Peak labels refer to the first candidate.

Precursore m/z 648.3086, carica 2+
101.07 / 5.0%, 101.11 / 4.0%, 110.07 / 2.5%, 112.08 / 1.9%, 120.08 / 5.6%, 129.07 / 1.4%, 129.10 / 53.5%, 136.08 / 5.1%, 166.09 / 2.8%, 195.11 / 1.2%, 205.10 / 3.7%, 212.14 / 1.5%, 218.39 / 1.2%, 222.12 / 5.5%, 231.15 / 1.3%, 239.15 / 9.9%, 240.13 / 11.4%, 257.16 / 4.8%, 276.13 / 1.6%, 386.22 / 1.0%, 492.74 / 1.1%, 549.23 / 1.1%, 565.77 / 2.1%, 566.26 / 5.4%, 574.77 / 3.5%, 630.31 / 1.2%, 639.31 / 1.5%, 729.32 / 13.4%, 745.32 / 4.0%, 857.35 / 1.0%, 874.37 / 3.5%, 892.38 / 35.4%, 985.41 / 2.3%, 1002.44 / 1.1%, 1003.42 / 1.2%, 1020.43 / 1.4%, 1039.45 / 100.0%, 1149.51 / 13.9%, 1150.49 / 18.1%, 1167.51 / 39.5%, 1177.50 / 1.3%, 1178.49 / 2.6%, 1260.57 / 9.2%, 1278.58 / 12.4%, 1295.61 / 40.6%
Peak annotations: 166.09 is y1, 566.26 is y4, 729.32 is y5, 892.38 is y6, 1039.45 is y7, 1167.51 is y8, 257.16 is b2, 565.77 is b8++, 549.23 is y4-NH3, 874.37 is y6-H2O, 1149.51 is y8-H2O, 1150.49 is y8-NH3, 239.15 is b2-H2O, 240.13 is b2-NH3, 386.22 is b3-H2O, 492.74 is b7-NH3++, 101.11 is a1, 1295.61 is p, 276.13 is internal-QF, 101.07 is imm Q, 120.08 is imm F, 136.08 is imm Y
Candidate peptides:
1) KQFYYRDEF [confident, 99%]
PTMs: none
Error: +3.4 ppm
Share of listed intensity explained: 74%
Backbone bonds with an ion: 6 of 8
Protein: Transcription elongation factor SPT6 (SUPT6H, Q7KZ85)
Neutral mass: 1294.603 Da

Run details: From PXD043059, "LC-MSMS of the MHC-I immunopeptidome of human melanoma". Biological source: Homo sapiens. Recorded for this sample: extract: MHC class I immunoprecipitated peptides. No digest: the peptides were measured without adding a protease. The peptides were measured on orbitrap.